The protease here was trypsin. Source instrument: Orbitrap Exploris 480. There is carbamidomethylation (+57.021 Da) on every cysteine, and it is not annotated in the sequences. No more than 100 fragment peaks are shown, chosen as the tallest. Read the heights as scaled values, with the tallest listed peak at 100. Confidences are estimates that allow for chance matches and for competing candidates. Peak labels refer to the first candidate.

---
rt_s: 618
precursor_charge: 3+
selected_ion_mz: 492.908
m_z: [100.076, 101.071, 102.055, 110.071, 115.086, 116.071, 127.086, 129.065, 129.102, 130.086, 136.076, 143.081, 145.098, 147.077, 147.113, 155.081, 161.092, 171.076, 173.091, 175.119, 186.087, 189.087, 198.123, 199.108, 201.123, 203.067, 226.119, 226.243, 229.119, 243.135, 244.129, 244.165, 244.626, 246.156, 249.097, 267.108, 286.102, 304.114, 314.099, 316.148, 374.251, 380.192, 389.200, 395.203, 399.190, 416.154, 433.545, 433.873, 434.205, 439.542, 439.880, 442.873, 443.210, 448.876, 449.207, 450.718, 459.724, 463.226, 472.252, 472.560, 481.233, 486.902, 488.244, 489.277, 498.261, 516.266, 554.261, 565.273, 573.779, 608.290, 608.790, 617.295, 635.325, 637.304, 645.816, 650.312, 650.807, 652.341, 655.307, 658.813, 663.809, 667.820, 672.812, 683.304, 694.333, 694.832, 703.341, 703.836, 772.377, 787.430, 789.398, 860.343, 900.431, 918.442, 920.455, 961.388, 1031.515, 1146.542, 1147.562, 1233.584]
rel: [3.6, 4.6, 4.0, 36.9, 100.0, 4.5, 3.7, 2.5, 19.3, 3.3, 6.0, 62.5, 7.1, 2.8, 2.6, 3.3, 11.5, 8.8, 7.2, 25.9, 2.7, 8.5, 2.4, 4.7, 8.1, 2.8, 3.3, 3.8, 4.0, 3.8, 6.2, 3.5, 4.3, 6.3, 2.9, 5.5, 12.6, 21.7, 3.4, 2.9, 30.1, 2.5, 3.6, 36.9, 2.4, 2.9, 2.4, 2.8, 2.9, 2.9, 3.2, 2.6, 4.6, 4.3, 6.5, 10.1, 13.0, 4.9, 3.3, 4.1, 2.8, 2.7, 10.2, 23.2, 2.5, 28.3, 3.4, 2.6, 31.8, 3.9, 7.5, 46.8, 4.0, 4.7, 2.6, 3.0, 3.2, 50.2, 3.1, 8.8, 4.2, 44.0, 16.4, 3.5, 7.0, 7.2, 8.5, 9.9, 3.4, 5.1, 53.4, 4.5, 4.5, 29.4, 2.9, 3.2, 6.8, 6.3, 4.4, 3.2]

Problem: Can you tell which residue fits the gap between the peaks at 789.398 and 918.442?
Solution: Observed difference: 129.044. Matching residue: glutamate (E). Residue mass: 129.043.

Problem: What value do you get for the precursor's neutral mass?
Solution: 1475.702 Da, the result of (m/z minus 1.00728) times 3.

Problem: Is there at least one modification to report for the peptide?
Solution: No, there is none to report.

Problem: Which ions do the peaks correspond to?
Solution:
175.119: y(1) +R
246.156: y(2) +A
374.251: y(3) +K
489.277: y(4) +D
652.341: y(5) +Y
789.398: y(6) +H
395.203: y(6)^2
918.442: y(7) +E
459.724: y(7)^2
516.266: y(8)^2 +L
1146.542: y(9) +D
573.779: y(9)^2
1233.584: y(10) +S
617.295: y(10)^2
667.820: y(11)^2 +T
703.341: y(12)^2 +A
143.081: b(2) +AA
244.129: b(3) +T
472.252: y(4)-17
772.377: y(6)-17
900.431: y(7)-18
450.718: y(7)-18^2
608.290: y(10)-18^2
658.813: y(11)-18^2
694.333: y(12)-18^2
226.119: b(3)-18
115.086: a(2)
486.902: precursor-18^3
145.098: int. AT-28
155.081: int. AT-18
161.092: int. TS-28
171.076: int. TS-18
173.091: int. AT
189.087: int. TS
201.123: int. DL-28
203.067: int. SD
229.119: int. DL
243.135: int. LE
249.097: int. EH-18
267.108: int. EH
286.102: int. TSD-18
304.114: int. TSD
316.148: int. SDL
380.192: int. LEH
416.154: int. HYD
102.055: E immonium
110.071: H immonium
136.076: Y immonium
694.832: y(12)-18^2 13C
703.836: y(12)^2 13C

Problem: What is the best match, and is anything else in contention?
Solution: AATSDLEHYDKAR, secure